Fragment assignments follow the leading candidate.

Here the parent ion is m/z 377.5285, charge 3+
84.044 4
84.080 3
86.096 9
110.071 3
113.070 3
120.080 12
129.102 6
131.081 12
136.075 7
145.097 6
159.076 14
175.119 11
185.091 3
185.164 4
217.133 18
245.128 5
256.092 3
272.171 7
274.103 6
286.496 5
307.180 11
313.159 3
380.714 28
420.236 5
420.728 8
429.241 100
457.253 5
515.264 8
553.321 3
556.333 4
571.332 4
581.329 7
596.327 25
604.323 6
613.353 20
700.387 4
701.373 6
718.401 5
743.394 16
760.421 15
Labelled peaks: 429.241 is y(8)^2; 380.714 is y(7)^2; 596.327 is y(6)-17; 613.353 is y(6); 217.133 is internal PF-28; 743.394 is y(7)-17; 760.421 is y(7); 159.076 is b(2); 120.080 is immonium F; 131.081 is a(2); 175.119 is y(1); 307.180 is y(6)^2; 420.728 is y(8)-17^2; 515.264 is y(10)^2; 272.171 is y(2); 274.103 is b(3); 245.128 is internal PF; 286.496 is y(8)^3; 556.333 is y(5); 256.092 is b(3)-18
ID: TGDPFGGARPR, almost certain
Monoisotopic mass: 1129.5629 Da
Mass error: +0.7 ppm
Matched intensity: 77%
Bonds covered: 8 of 10
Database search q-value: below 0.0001
Protein match: RNA recognition motif-containing protein (TGME49_265250, S8EZA8)
Location: 767-777
Taxon: Toxoplasma gondii
Residues the ladder does not order: G7-R9

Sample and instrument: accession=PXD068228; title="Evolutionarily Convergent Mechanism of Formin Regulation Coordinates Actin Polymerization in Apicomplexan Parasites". The sample material stems from Toxoplasma gondii ME49. The enzyme used for digestion was trypsin. Tandem mass spectra were obtained on Orbitrap Eclipse.